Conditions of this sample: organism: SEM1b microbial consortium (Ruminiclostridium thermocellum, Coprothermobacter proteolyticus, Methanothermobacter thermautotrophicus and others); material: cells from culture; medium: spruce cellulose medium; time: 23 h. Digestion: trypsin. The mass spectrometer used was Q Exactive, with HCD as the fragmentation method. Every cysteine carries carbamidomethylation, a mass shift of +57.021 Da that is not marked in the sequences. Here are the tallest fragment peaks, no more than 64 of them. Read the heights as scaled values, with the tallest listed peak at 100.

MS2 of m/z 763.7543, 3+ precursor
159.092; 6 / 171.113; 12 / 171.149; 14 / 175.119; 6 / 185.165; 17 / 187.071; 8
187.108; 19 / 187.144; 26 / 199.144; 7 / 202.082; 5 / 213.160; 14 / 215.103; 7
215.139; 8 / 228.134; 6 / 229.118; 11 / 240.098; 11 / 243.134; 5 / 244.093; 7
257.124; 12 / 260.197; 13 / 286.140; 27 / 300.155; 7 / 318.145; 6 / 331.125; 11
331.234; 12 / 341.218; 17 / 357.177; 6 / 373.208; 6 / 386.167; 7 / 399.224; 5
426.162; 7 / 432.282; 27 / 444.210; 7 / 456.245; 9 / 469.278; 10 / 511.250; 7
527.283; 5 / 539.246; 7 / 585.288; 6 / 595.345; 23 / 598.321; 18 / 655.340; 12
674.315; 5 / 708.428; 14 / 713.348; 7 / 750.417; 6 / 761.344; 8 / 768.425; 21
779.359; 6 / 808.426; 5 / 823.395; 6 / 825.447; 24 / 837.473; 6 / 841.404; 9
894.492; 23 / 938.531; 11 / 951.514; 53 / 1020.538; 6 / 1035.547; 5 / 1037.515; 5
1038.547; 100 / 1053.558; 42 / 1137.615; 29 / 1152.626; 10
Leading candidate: IVQQEGLGLDVVSGGELYTAIK
Est. probability: 99%
Modifications: none
Molecular formula: C102H169N25O34
Calculated mass: 2288.2264 Da
Explained intensity: 82%
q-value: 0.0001
Protein's organism: Acetivibrio thermocellus
Precursor neutral mass: 2288.241 Da
Fragment ions: 1038.547 y10 | 951.514 y9 | 1053.558 b10 | 1137.615 y11 | 432.282 y4 | 286.140 internal GLD | 825.447 b8 | 595.345 y5 | 894.492 y8 | 768.425 b7 | 187.108 internal VS | 598.321 b5 | 341.218 b3 | 185.165 a2 | 213.160 b2 | 708.428 y6 | 171.149 internal VV-28 | 260.197 y2 | 655.340 b6 | 257.124 internal QQ | 171.113 internal GL | 331.234 y3 | 938.531 b9 | 331.125 internal SGGE | 229.118 internal LD | 1152.626 b11 | 469.278 b4 | 215.139 internal EL-28 | 187.071 internal EG | 386.167 internal QQE | 244.093 internal GGE | 199.144 internal VV | 215.103 internal DV | 300.155 internal EGL | 1020.538 y10-18 | 228.134 internal VQ | 357.177 internal EGLG | 837.473 y7 | 750.417 b7-18 | 1035.547 b10-18 | 243.134 internal EL | 399.224 internal LGLD | 808.426 b8-17 | 202.082 internal SGG